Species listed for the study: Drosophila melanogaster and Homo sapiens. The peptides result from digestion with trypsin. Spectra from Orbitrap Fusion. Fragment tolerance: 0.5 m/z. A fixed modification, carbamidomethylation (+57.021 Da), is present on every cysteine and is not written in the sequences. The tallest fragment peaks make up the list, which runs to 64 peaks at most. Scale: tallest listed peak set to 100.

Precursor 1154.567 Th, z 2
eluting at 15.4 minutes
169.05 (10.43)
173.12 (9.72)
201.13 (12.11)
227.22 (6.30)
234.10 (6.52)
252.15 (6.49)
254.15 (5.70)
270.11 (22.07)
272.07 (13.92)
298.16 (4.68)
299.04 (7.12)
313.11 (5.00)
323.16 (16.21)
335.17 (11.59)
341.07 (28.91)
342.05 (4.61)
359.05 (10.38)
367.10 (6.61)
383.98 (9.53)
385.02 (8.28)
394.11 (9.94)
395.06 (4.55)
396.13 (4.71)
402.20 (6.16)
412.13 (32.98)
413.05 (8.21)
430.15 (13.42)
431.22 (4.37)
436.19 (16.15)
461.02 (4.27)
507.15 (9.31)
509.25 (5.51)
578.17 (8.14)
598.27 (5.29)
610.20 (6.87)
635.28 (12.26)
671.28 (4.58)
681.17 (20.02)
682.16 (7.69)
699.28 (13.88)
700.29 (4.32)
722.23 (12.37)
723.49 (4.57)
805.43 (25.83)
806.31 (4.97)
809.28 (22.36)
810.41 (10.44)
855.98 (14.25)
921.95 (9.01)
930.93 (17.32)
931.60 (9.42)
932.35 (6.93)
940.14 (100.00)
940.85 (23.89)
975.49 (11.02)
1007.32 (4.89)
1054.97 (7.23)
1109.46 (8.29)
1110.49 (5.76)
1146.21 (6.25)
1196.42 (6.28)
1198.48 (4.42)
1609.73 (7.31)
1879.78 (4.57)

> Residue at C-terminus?
K, that is, lysine.

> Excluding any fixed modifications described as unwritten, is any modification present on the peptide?
The answer is no.

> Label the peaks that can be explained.
940.14: y20++ | 412.13: b5-H2O | 341.07: b4-H2O | 805.43: y17++ | 809.28: y9 | 681.17: b8-H2O | 930.93: y20-H2O++ | 436.19: y4 | 855.98: y18++ | 272.07: b3 | 699.28: b8 | 430.15: b5 | 722.23: y8 | 635.28: y7 | 201.13: b2 | 335.17: y3 | 975.49: y21++ | 810.41: y9 isotope | 359.05: b4 | 173.12: a2 | 507.15: y5 | 1109.46: y12 | 413.05: b5-H2O isotope | 578.17: y6 | 682.16: b8-H2O isotope | 1609.73: y17 | 1054.97: y23++ | 234.10: y2 | 1196.42: y13 | 402.20: a5 | 1110.49: y12 isotope | 254.15: b3-H2O | 509.25: b6-H2O | 598.27: b7 | 1007.32: b11-H2O | 671.28: a8 | 431.22: b5 isotope | 700.29: b8 isotope

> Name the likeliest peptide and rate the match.
SLASAPATPTQSSSNVSSGAATTSK (almost certain, 99%)

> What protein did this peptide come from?
ATP-dependent helicase brm (brm, P25439, Drosophila melanogaster), residues 1591 to 1615.

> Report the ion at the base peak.
The peak at m/z 940.14 is assigned to y20++, which represents the last 20 residues (PATPTQSSSNVSSGAATTSK), charge 2+.

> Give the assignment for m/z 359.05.
Peak m/z 359.05 -> b4: the first 4 residues (SLAS), charge 1+.